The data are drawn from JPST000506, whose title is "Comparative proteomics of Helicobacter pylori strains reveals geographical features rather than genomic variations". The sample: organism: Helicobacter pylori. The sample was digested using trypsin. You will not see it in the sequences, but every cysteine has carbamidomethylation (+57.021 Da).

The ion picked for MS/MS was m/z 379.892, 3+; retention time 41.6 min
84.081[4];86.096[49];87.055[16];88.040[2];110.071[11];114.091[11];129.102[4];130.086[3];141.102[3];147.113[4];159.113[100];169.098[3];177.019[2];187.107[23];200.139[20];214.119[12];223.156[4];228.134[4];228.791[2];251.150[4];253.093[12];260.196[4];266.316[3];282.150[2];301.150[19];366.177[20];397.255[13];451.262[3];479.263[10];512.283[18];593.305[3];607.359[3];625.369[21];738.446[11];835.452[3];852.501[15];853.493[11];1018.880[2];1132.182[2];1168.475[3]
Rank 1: VSVNILDHIK (confident)
Mods: none | Theoretical neutral mass: 1136.6554 Da | Backbone bonds with an ion: 8 of 9 | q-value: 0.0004 | Protein match: Ribosome-recycling factor (frr, P56398) | Measured neutral mass: 1136.654 Da | Stretches of unproven order: V1-S2
Identified fragments: {"147.113": "y1 +K", "260.196": "y2 +I", "397.255": "y3 +H", "512.283": "y4 +D", "625.369": "y5 +L", "738.446": "y6 +I", "852.501": "y7 +N", "187.107": "b2 +VS", "129.102": "y1-H2O", "130.086": "y1-NH3", "607.359": "y5-H2O", "835.452": "y7-NH3", "169.098": "b2-H2O", "159.113": "a2", "200.139": "int. NI-CO", "214.119": "int. VN", "223.156": "int. HI-CO", "228.134": "int. NI", "251.150": "int. HI", "253.093": "int. DH", "301.150": "int. SVN", "366.177": "int. LDH", "479.263": "int. ILDH", "84.081": "Imm-K-NH3", "86.096": "Imm-L/I", "87.055": "Imm-N", "88.040": "Imm-D", "110.071": "Imm-H"}